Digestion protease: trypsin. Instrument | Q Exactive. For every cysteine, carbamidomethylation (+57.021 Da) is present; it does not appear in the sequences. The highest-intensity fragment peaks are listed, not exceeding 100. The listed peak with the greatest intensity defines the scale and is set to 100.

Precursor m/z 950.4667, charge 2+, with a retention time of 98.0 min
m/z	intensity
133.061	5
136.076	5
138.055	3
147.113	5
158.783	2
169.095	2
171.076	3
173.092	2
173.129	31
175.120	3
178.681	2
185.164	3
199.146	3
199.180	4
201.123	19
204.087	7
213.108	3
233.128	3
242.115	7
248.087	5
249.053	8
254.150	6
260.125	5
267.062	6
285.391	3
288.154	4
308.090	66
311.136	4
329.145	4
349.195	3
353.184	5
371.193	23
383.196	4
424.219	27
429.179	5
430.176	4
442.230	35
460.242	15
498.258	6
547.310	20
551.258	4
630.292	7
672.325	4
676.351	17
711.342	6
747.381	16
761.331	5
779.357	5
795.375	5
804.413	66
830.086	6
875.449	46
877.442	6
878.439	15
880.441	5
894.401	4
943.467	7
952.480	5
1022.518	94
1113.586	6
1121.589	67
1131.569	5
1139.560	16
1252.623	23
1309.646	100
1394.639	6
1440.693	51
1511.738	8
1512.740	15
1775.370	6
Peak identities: y1 +K 147.113 | y5 547.310 | y6 +E 676.351 | y7 +A 747.381 | y8 +G 804.413 | y9 +A 875.449 | y10 +F 1022.518 | y11 +V 1121.589 | y12 +M 1252.623 | y13 +G 1309.646 | y14 +M 1440.693 | y15 +A 1511.738 | b2 +SI 201.123 | b3 +S 288.154 | b5 +TA 460.242 | b4-H2O 371.193 | b5-H2O 442.230 | b7-H2O 630.292 | b8-H2O 761.331 | a2 173.129 | internal TA 173.092 | internal STA-H2O 242.115 | internal STA 260.125 | internal AGAE 329.145
Candidate sequences:
1. SISTAMGMVFAGAEGETLK - secure, 99%
Modifications: none; Chemical formula: C81H134N20O28S2; Share of listed intensity explained: 67%; Bonds covered: 14 of 18; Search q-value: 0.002; Precursor neutral mass: 1898.919 Da; Order not fixed by the main ion series: S1-I2, G15-L18